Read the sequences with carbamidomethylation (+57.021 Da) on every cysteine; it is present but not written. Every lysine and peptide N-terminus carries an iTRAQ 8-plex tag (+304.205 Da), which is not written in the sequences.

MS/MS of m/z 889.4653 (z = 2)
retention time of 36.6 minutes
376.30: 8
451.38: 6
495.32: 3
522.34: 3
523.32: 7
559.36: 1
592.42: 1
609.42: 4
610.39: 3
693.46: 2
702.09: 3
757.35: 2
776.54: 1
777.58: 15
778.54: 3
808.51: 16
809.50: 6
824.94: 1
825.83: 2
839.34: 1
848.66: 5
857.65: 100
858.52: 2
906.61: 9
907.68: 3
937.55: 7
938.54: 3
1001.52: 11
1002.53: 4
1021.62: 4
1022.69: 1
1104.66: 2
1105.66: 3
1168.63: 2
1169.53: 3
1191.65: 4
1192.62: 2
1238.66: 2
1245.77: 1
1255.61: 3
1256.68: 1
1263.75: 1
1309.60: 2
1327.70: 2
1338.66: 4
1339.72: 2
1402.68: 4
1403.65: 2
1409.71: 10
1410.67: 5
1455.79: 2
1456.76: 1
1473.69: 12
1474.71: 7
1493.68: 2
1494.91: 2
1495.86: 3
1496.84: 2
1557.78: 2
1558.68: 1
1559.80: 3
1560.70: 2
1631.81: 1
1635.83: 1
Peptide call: AFSM(ox)DEPASAK [99%]
Molecular formula: C63[13C]14H124N18[15N]2O25S
Calculated monoisotopic mass: 1776.9178 Da
Mass error: -1.0 ppm
Share of listed intensity explained: 31%
Bond coverage: 9 of 10
From protein: G-protein coupled receptor family C group 5 member C (Gprc5c, Q3KRC4)
Location: 341-351
Precursor neutral mass: 1776.916 Da
Residues whose order the peaks leave open: P7-A8
Fragment matches:
376.30: 8 <b1>
451.38: 6 <y1>
495.32: 3 <a2>
522.34: 3 <y2>
523.32: 7 <b2>
559.36: 1 <none>
592.42: 1 <none>
609.42: 4 <y3>
610.39: 3 <b3>
693.46: 2 <none>
702.09: 3 <y10^2>
757.35: 2 <none>
776.54: 1 <none>
777.58: 15 <y5>
778.54: 3 <y5 13C>
808.51: 16 <none>
809.50: 6 <none>
824.94: 1 <none>
825.83: 2 <none>
839.34: 1 <none>
848.66: 5 <none>
857.65: 100 <none>
858.52: 2 <none>
906.61: 9 <y6>
907.68: 3 <y6 13C>
937.55: 7 <none>
938.54: 3 <none>
1001.52: 11 <b6>
1002.53: 4 <b6 13C>
1021.62: 4 <y7>
1022.69: 1 <y7 13C>
1104.66: 2 <none>
1105.66: 3 <none>
1168.63: 2 <none>
1169.53: 3 <b8>
1191.65: 4 <none>
1192.62: 2 <none>
1238.66: 2 <none>
1245.77: 1 <none>
1255.61: 3 <y9>
1256.68: 1 <none>
1263.75: 1 <none>
1309.60: 2 <b10-H2O>
1327.70: 2 <b10>
1338.66: 4 <none>
1339.72: 2 <none>
1402.68: 4 <y10>
1403.65: 2 <y10 13C>
1409.71: 10 <none>
1410.67: 5 <none>
1455.79: 2 <none>
1456.76: 1 <none>
1473.69: 12 <none>
1474.71: 7 <none>
1493.68: 2 <none>
1494.91: 2 <none>
1495.86: 3 <none>
1496.84: 2 <none>
1557.78: 2 <none>
1558.68: 1 <none>
1559.80: 3 <none>
1560.70: 2 <none>
1631.81: 1 <none>
1635.83: 1 <none>

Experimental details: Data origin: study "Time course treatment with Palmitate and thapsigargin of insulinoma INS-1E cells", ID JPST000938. Derived from Rattus rattus. Conditions of this sample: material: INS-1E insulinoma cells; strain: INS-1E. Proteins were proteolysed with trypsin. Spectra were acquired by CID fragmentation; the instrument was LTQ Orbitrap Velos. The fragment scans are low resolution (about ±0.5 m/z).